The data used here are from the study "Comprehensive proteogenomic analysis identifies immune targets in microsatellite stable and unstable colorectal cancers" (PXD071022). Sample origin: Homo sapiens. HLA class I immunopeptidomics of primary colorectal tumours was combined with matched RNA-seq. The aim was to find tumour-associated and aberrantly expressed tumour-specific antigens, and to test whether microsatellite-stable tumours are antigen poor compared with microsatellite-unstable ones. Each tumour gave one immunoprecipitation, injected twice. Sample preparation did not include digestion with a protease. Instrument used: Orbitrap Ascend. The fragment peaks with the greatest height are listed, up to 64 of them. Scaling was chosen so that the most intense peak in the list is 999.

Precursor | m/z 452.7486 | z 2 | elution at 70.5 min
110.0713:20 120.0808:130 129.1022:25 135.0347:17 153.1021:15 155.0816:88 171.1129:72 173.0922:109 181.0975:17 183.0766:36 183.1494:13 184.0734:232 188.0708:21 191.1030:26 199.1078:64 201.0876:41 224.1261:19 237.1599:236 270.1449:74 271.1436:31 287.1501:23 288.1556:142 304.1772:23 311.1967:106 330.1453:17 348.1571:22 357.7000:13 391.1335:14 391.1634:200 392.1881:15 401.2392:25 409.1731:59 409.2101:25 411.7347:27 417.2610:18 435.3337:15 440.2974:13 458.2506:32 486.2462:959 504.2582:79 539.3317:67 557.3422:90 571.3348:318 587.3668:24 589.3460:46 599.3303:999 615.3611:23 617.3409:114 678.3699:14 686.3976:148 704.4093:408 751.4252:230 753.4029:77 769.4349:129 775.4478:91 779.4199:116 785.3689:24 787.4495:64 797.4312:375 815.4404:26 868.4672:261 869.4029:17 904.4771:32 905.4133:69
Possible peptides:
  EAFRLPTA - 0.99
Modifications: none
Monoisotopic mass: 903.4814 Da
Mass error: +1.4 ppm
Protein: PDZ domain-containing protein GIPC1 (GIPC1, O14908)
Taxon: Homo sapiens
Residues whose order the peaks leave open: none
Peak annotations: y2 at 191.10, y3 at 288.16, y4 at 401.24, y5 at 557.34, y6 at 704.41, y7 at 775.45, b2 at 201.09, b3 at 348.16, b4 at 504.26, b5 at 617.34, b6^2+ at 357.70, b7 at 815.44, y3-18 at 270.14, y5-18 at 539.33, y6-18 at 686.40, b2-18 at 183.08, b3-18 at 330.15, b4-18 at 486.25, b5-18 at 599.33, b7-18 at 797.43, a2 at 173.09, a5 at 589.35, a7 at 787.45, PT-28 internal at 171.11, PT-18 internal at 181.10, PT internal at 199.11, FR internal at 304.18, FRL internal at 417.26, immonium F at 120.08